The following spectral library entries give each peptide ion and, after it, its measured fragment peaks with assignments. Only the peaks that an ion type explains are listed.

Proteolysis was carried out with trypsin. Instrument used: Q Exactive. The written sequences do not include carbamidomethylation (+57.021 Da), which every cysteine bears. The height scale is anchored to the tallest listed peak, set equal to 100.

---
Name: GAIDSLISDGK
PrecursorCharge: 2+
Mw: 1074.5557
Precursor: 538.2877
moz: [101.069,129.067,129.103,130.087,147.113,173.129,183.114,201.124,203.068,204.135,229.119,298.141,316.151,319.162,388.184,406.195,429.236,519.281,632.363,719.397,816.413,834.420]
int: [47,24,48,26,42,17,16,36,10,93,33,58,39,37,16,100,12,53,16,54,10,63]
label: ["a2+","b2+","y1-H2O+","y1-NH3+","y1+","int. SL-CO","int. SL-H2O","int. SL","int. DS","y2+","int. ID","int. IDS-H2O","int. IDS","y3+","y4-H2O+","y4+","int. IDSL","y5+","y6+","y7+","y8-H2O+","y8+"]
Confidence: 0.99

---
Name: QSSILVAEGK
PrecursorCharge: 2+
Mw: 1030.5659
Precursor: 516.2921
moz: [101.071,102.056,129.103,130.086,147.113,173.129,185.165,186.124,198.088,201.087,201.124,204.135,213.161,216.099,284.198,285.120,314.207,315.167,333.177,398.205,399.189,404.215,503.285,511.290,610.356,616.369,681.392]
int: [15,9,45,17,22,24,12,17,21,9,12,100,13,11,9,14,10,42,24,15,18,73,42,29,24,51,9]
label: ["a1+","imm E","y1-H2O+","y1-NH3+","y1+","int. SI-CO","int. LV-CO","y2-H2O+","b2-H2O+","int. AE","int. SI","y2+","int. LV","b2+","int. LVA","b3-H2O+","int. SIL","y3-H2O+","y3+","b4-H2O+","b4-NH3+","y4+","y5+","b5-H2O+","b6-H2O+","y6+","b7-H2O+"]
Confidence: 0.99

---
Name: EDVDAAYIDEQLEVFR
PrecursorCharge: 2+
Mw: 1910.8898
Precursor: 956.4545
moz: [102.056,136.076,159.077,175.120,187.072,187.108,215.104,227.067,245.078,258.110,286.141,322.189,326.137,373.135,421.255,441.163,459.173,512.197,550.296,663.377,791.444,920.485,1035.512,1148.599,1311.666,1382.705,1453.728]
int: [9,21,9,22,15,10,15,15,43,20,10,8,16,8,14,16,5,11,7,5,8,39,39,80,100,37,12]
label: ["a1+","imm Y","int. DA-CO","y1+","int. DA","int. DV-CO","int. DV","b2-H2O+","b2+","int. EQ","int. VDA","y2+","b3-H2O+","int. DEQ","y3+","b4-H2O+","b4+","b5-H2O+","y4+","y5+","y6+","y7+","y8+","y9+","y10+","y11+","y12+"]
Confidence: 0.99